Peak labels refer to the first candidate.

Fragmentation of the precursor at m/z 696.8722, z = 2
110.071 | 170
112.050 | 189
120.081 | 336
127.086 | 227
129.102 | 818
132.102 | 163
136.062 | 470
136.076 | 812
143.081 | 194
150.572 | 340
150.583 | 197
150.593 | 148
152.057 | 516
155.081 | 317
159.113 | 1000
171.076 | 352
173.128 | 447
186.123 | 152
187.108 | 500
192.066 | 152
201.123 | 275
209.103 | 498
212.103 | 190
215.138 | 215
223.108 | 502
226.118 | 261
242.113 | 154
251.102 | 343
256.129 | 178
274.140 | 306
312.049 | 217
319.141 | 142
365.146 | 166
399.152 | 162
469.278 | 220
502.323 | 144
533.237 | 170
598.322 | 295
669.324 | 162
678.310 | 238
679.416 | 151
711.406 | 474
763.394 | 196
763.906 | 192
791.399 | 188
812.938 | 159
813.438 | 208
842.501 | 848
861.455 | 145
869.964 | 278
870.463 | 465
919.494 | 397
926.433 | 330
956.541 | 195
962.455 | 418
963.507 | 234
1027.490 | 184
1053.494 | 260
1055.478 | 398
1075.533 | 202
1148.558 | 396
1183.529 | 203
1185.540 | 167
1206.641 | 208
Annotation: 132.102 [y1]; 502.323 [y4]; 842.501 [y8]; 956.541 [y9]; 1206.641 [y11]; 187.108 [b2]; 274.140 [b3]; 1148.558 [b11]; 256.129 [b3-H2O]; 533.237 [b5-H2O]; 159.113 [a2]; 365.146 [internal-SYN]; 469.278 [internal-PATAK]; 598.322 [internal-PATAKE]; 136.076 [imm(Y)]
What it could be: {"SVSYNPATAKEII": "99%"}
Mods: none; Explained intensity: 29%; Bond coverage: 7 of 12; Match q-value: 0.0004; Protein's organism: Homo sapiens; Residues whose order the peaks leave open: S1-V2, P6-A9, K10-E11

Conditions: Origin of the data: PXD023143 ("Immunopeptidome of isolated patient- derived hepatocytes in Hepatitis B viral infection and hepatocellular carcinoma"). Sample: Homo sapiens. Recorded for this sample: extract: HLA-I bound peptides (immunoprecipitation). Keep in mind that nobody digested this sample with a protease before measuring it. Instrument used: Orbitrap Fusion Lumos. Fragmentation used: HCD.